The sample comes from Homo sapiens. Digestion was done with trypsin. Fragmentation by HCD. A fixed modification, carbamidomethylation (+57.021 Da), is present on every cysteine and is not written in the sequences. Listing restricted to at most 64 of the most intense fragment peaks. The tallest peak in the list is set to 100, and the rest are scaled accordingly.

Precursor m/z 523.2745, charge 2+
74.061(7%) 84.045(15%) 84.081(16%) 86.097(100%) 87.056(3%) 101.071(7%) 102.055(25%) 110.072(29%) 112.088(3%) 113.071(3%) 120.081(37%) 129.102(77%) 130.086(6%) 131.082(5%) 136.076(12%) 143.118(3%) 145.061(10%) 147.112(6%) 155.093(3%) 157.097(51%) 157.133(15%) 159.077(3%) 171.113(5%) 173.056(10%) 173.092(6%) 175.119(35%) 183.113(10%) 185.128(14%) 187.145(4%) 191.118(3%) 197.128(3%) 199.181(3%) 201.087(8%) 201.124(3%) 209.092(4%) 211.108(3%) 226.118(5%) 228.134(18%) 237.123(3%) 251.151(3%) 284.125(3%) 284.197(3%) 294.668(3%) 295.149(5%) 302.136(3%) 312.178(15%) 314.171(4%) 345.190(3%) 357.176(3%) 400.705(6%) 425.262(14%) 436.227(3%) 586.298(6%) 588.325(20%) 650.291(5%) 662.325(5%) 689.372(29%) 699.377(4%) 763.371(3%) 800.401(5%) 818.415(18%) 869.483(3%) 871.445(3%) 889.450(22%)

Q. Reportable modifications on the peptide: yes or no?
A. Yes, as follows: carbamylation on the N-terminus.

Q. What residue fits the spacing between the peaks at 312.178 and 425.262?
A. Here the gap is 113.084, a match for leucine or isoleucine (L/I) with its residue mass of 113.084.

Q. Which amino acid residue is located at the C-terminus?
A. Arginine, written R.

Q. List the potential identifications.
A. (carb)-LAETYLHR (high, 99%)

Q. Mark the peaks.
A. 175.119 (y1), 312.178 (y2), 425.262 (y3), 588.325 (y4), 294.668 (y4(2+)), 689.372 (y5), 345.190 (y5(2+)), 818.415 (y6), 889.450 (y7), 157.097 (b1), 228.134 (b2), 357.176 (b3), 295.149 (y2-NH3), 800.401 (y6-H2O), 400.705 (y6-H2O(2+)), 129.102 (a1), 173.092 (internal AE-CO), 201.087 (internal AE), 251.151 (internal LH), 284.125 (internal AET-H2O), 302.136 (internal AET), 74.061 (imm. T), 84.045 (imm. E-H2O), 86.097 (imm. L/I), 102.055 (imm. E), 110.072 (imm. H), 112.088 (imm. R-NH3), 136.076 (imm. Y)

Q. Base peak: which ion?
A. The peak at m/z 86.097 is assigned to imm. L/I, which represents the immonium ion of leucine or isoleucine.

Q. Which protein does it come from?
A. Probable ATP-dependent RNA helicase DDX6 (DDX6, P26196), residues 414 to 421.